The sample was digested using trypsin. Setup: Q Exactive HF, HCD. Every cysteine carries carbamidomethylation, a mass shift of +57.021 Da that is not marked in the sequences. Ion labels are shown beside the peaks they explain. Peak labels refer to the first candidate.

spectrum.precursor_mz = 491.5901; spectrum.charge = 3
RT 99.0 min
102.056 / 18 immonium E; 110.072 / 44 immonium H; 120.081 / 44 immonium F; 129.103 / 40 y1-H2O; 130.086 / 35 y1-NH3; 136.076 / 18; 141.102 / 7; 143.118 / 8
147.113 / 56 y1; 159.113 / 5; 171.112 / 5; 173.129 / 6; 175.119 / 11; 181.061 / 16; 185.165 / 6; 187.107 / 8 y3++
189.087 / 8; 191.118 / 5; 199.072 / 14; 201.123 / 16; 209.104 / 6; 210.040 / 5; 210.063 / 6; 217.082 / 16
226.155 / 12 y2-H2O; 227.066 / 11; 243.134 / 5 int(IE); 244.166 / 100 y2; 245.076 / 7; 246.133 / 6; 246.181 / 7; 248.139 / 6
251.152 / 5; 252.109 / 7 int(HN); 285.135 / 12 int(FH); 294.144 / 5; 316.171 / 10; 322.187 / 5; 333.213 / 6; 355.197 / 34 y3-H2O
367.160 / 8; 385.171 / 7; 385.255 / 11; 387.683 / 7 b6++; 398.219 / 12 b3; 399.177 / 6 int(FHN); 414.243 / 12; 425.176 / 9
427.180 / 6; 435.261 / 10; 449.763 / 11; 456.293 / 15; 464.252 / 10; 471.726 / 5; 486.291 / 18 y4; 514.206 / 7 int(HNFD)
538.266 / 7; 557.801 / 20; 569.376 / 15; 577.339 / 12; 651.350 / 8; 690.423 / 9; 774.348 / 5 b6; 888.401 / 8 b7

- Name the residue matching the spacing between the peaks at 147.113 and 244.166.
  It works out to 97.053, which fits proline (P) (residue mass 97.053).

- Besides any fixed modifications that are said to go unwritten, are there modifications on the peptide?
  No, none.

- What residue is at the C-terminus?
  Lysine, symbol K.

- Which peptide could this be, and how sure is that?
  LFHNFDNVIEPK (almost certain)
Likely also present: EDLSEAHIIMSVK [z=3] - b2 245.076, y2 246.181, y3 333.213, y4 464.252, y5 577.339, y6 690.423